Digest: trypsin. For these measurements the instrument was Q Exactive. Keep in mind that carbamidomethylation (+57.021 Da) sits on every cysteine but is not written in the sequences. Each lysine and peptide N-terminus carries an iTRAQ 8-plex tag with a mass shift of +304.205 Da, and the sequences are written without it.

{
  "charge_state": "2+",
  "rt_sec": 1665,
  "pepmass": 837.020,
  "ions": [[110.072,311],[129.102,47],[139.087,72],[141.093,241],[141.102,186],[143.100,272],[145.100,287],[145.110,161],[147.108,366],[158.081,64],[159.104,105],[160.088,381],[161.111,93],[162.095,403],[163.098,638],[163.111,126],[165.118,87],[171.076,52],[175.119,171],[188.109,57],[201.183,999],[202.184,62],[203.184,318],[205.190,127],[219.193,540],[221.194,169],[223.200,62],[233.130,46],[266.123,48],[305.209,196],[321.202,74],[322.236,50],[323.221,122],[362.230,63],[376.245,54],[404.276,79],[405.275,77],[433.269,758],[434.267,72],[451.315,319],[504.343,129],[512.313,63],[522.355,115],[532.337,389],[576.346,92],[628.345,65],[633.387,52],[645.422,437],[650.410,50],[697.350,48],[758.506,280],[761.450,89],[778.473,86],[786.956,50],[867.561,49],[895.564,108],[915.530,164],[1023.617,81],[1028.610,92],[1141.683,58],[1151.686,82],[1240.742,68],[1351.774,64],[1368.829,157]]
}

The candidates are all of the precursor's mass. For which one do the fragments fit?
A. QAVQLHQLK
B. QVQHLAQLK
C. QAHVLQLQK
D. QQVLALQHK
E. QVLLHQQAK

Selected: E, QVLLHQQAK.

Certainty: 0.99
Fragment ions:
| m/z | ion |
|---|---|
| 433.269 | b1 |
| 645.422 | b3 |
| 532.337 | b2 |
| 451.315 | y1 |
| 110.072 | immonium H |
| 758.506 | b4 |
| 915.530 | y5 |
| 504.343 | a2 |
| 522.355 | y2 |
| 895.564 | b5 |
| 576.346 | b7++ |
| 1028.610 | y6 |
| 761.450 | y4-NH3 |
| 778.473 | y4 |
| 1151.686 | b7 |
| 1023.617 | b6 |
| 405.275 | a1 |
| 512.313 | b6++ |
| 1141.683 | y7 |
| 633.387 | y3-NH3 |
| 650.410 | y3 |